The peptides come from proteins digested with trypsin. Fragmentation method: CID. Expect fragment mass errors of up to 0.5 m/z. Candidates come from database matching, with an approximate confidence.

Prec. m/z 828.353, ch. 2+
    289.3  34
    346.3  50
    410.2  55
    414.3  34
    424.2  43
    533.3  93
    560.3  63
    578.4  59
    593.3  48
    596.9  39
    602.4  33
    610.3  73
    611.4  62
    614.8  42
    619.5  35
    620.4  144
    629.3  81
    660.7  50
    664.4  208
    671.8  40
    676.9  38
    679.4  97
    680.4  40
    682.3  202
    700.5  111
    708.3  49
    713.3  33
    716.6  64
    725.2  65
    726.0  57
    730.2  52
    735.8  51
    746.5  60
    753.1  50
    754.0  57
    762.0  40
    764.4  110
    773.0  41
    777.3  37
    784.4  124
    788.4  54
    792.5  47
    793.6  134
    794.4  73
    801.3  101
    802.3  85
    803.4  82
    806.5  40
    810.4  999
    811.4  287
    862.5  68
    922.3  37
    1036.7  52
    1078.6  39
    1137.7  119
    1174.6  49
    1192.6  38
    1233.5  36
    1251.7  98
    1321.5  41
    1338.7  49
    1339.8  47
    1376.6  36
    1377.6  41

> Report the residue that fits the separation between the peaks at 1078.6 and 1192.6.
Spacing 114.0 -> asparagine (N), residue mass 114.0.

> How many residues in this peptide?
15 residues.

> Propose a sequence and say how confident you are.
STESNTNQDTNTTKD, confident

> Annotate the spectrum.
b6 at 620.4; y10 at 1137.7; y11 at 1251.7; y6 at 679.4; b8 at 862.5; y5 at 578.4; y9 at 1036.7; y3-NH3 at 346.3; b11-H2O at 1174.6; y12 at 1338.7; y12+i at 1339.8; b13-NH3 at 1377.6; y6+i at 680.4; b10 at 1078.6; b11 at 1192.6; b13-H2O at 1376.6; b6-H2O at 602.4

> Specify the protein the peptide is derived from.
Uncharacterized protein (NWMN_0364, A0A0H3K685), residues 30 to 44.

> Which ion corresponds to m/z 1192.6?
m/z: 1192.6 | Ion: b11 | Description: the first 11 residues (STESNTNQDTN), charge 1+

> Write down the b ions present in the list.
b6, b8, b10 and b11.

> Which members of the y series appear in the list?
y5, y6, y9, y10, y11 and y12.